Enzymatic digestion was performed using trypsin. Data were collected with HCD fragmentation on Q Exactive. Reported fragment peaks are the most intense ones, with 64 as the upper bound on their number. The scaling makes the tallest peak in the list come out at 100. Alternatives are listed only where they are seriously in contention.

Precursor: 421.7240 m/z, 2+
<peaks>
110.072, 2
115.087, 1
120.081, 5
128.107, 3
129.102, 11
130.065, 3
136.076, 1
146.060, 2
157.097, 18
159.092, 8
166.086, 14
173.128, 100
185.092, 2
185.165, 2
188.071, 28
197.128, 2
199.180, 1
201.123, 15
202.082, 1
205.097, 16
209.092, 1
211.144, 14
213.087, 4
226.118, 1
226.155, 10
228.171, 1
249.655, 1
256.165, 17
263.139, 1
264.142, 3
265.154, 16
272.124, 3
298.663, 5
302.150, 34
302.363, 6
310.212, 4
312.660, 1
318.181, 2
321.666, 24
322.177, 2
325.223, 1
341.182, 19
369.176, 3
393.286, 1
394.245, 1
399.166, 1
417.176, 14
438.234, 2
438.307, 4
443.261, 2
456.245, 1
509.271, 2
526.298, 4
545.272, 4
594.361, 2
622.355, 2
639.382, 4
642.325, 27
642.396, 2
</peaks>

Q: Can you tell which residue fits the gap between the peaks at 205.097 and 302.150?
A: The distance between the peaks is 97.053, which fits the residue mass of proline (P), 97.053.

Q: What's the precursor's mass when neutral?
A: (m/z − 1.00728) × 2 = 841.433 Da.

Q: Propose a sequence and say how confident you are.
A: {"SLPKDPW": 0.95}

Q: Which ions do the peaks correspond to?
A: 205.097 -> y1 | 302.150 -> y2 | 417.176 -> y3 | 545.272 -> y4 | 642.325 -> y5 | 321.666 -> y5²⁺ | 201.123 -> b2 | 399.166 -> y3-H2O | 312.660 -> y5-H2O²⁺ | 173.128 -> a2 | 185.092 -> DP-CO internal | 211.144 -> LP internal | 213.087 -> DP internal | 226.155 -> PK internal | 341.182 -> PKD internal | 438.234 -> PKDP internal | 159.092 -> imm W

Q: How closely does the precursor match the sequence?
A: Theory gives m/z 421.7240; the error is then +0.1 ppm.

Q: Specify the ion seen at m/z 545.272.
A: The identity of the m/z 545.272 peak is y4: the last 4 residues (KDPW), charge 1+.

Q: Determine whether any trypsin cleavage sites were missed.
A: Cleavage did not occur after K4; the total is 1.

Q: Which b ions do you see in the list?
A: b2.